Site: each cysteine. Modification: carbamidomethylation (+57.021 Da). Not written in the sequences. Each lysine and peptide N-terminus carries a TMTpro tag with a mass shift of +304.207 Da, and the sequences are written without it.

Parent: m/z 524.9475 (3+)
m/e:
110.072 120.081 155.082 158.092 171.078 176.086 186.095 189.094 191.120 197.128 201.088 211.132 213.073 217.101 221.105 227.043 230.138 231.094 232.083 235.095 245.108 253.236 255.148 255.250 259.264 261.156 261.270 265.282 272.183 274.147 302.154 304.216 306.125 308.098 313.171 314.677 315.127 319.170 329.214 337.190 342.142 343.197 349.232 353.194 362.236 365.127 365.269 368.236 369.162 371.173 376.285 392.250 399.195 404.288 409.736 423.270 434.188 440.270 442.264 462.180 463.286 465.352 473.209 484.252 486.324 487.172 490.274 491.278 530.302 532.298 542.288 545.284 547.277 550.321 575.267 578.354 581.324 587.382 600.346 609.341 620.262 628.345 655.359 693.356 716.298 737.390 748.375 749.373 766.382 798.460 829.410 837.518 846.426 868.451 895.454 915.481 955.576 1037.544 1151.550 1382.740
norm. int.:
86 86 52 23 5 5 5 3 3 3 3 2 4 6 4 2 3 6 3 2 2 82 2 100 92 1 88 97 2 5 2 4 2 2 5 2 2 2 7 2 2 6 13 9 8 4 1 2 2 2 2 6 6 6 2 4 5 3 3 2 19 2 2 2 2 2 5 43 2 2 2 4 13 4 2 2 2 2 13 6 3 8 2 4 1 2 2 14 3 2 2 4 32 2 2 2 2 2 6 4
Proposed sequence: GEHVPGFCLPR (probable)
PTMs: only the fixed ones; Formula: C64[13C]7H110N18[15N]2O18S; Matched intensity: 32%; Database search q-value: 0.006
Marked peaks: 110.072: imm H, 120.081: imm F, 491.278: b2+, 846.426: y7+, 158.092: y1-NH3+, 463.286: a2+, 749.373: y6+, 600.346: a3+, 362.236: b1+, 628.345: b3+, 365.127: int GFC, 545.284: y4+, 314.677: b3++, 462.180: int PGFC, 575.267: int PGFCL, 371.173: int CLP, 368.236: y3-NH3+, 829.410: y7-NH3+, 255.148: y2-NH3+

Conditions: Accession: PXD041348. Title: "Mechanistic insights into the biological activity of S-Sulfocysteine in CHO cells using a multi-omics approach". The sample material stems from Cricetulus griseus. Sample details: run type: fraction series; strain: CHO-K1 GS; material: cells; extract: tryptic peptides, high pH reversed-phase fraction; fraction: fraction 3. Digestion of the proteins employed trypsin. Measured on timsTOF Pro.